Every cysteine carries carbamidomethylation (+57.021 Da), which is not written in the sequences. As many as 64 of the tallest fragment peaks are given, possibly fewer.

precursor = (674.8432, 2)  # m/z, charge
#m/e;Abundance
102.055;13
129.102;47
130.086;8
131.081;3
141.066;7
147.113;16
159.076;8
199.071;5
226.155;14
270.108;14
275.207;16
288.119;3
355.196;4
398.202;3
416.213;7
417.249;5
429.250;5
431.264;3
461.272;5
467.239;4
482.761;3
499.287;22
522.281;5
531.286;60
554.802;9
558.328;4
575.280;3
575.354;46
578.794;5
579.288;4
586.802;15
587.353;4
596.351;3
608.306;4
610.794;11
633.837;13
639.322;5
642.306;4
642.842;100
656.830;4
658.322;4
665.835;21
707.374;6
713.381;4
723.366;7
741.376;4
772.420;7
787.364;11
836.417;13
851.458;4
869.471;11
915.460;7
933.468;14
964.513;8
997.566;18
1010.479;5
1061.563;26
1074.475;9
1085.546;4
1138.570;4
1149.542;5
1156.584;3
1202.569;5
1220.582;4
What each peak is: {"102.055": "imm E", "129.102": "y1-H2O", "130.086": "y1-NH3", "131.081": "a2", "141.066": "b2-H2O", "147.113": "y1", "159.076": "b2", "270.108": "b3-H2O", "275.207": "y2", "288.119": "b3", "355.196": "internal-EPK", "461.272": "y4", "482.761": "y8++", "499.287": "y9-CH4SO++", "522.281": "y9-H2O++", "531.286": "y9++", "586.802": "y10-H2O++", "608.306": "y5", "639.322": "y11++", "642.306": "b6", "642.842": "p-CH4SO++", "658.322": "internal-PKEVM(ox)G", "665.835": "p-H2O++", "707.374": "y6", "713.381": "a7", "723.366": "b7-H2O", "741.376": "b7", "772.420": "y7-CH4SO", "836.417": "y7", "964.513": "y8", "997.566": "y9-CH4SO", "1010.479": "b10-CH4SO", "1061.563": "y9", "1074.475": "b10", "1138.570": "b11-CH4SO", "1202.569": "b11"}
Best match: ASEPKEVM(ox)GEKK - 99%
Elemental formula: C56H97N15O21S
Calculated mass: 1347.6704 Da
Intensity explained: 70%
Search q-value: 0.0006
Protein match: Mitochondrial inner membrane m-AAA protease component AFG3L2 (AFG3L2, Q9Y4W6)
Residues: 86-97
Measured neutral mass: 1347.672 Da

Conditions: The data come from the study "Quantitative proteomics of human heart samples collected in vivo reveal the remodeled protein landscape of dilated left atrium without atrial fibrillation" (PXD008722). The sample is from Homo sapiens. The sample: material: right atrium biopsy; clinical group: mitral valve regurgitation; fraction: 8. Digestion of the proteins employed trypsin. Acquisition: HCD on Q Exactive.